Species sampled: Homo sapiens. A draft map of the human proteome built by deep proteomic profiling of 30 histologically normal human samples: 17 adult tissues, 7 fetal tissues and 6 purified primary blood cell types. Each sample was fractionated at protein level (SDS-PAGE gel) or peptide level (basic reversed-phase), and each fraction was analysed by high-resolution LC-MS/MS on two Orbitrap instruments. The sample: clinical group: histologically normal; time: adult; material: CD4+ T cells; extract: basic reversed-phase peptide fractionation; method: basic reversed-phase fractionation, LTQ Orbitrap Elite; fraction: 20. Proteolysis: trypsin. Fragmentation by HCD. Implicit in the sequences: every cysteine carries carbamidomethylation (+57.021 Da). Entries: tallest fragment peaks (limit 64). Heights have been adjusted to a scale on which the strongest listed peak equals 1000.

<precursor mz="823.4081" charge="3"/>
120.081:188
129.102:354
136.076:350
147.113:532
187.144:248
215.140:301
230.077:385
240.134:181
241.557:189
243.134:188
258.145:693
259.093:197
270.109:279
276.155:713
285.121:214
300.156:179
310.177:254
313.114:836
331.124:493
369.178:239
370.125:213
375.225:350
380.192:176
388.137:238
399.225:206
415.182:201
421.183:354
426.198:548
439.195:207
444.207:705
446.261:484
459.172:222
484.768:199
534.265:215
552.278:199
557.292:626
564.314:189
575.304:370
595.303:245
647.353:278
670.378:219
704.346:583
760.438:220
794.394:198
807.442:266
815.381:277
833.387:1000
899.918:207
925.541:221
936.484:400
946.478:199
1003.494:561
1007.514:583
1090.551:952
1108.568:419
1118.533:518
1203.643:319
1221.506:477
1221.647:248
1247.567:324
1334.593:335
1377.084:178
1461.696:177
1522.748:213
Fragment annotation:
147.113 → y1
276.155 → y2
375.225 → y3
446.261 → y4
575.304 → y5
704.346 → y6
833.387 → y7
946.478 → y8
1003.494 → y9
1118.533 → y10
1247.567 → y11
1461.696 → y13
899.918 → y16^2
230.077 → b2
331.124 → b3
444.207 → b4
557.292 → b5
670.378 → b6
807.442 → b7
936.484 → b8
1007.514 → b9
1108.568 → b10
1221.647 → b11
1522.748 → b14
129.102 → y1-H2O
258.145 → y2-H2O
815.381 → y7-H2O
313.114 → b3-H2O
426.198 → b4-H2O
1090.551 → b10-H2O
1203.643 → b11-H2O
187.144 → int. TL-CO
215.140 → int. TL
243.134 → int. LE
259.093 → int. EE
300.156 → int. GLE
370.125 → int. EEE-H2O
380.192 → int. IHE
388.137 → int. EEE
415.182 → int. LEDG
439.195 → int. HEAT
459.172 → int. EEEA
Likeliest peptide: (+43.01)-DATLLIHEATLEDGLEEEAVEK (0.99)
PTMs: carbamylation on the N-terminus | Molecular formula: C105H170N26O42 | Theoretical neutral mass: 2467.1966 Da | Mass error: +2.4 ppm | Protein: Zinc phosphodiesterase ELAC protein 2 (ELAC2, Q9BQ52) | Measured neutral mass: 2467.202 Da